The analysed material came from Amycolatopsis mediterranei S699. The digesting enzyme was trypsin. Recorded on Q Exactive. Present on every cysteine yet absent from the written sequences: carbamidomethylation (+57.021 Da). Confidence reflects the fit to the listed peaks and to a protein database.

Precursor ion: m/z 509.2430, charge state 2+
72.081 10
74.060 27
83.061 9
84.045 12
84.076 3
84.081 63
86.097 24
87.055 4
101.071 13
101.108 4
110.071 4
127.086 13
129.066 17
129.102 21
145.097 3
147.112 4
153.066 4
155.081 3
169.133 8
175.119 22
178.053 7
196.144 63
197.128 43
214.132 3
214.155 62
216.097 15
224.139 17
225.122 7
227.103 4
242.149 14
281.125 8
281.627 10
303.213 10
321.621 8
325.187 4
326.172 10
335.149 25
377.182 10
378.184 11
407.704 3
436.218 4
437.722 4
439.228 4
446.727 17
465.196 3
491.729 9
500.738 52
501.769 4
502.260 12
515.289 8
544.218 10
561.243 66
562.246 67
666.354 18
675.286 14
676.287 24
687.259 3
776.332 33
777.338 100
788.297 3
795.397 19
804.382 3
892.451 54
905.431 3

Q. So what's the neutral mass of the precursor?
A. 1016.471 Da, obtained as 2 × (m/z − 1.00728).

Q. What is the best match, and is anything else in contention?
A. QITNPECR
Certainty: 99%
Other candidates: none

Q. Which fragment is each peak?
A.
mz,ion
74.06,immonium T
84.05,immonium E-H2O
86.10,immonium L/I
87.06,immonium N
101.07,a(1)
175.12,y(1)
214.16,a(2)
224.14,b(2)-H2O
225.12,b(2)-NH3
242.15,b(2)
281.13,y(4) 2+
325.19,b(3)-H2O
326.17,b(3)-NH3
335.15,y(2)
439.23,b(4)-H2O
544.22,y(4)-NH3
561.24,y(4)
675.29,y(5)
776.33,y(6)

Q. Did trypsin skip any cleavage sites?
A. There are none.

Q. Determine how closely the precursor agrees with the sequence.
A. +0.5 ppm, based on a calculated m/z of 509.2427.

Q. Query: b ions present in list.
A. b2.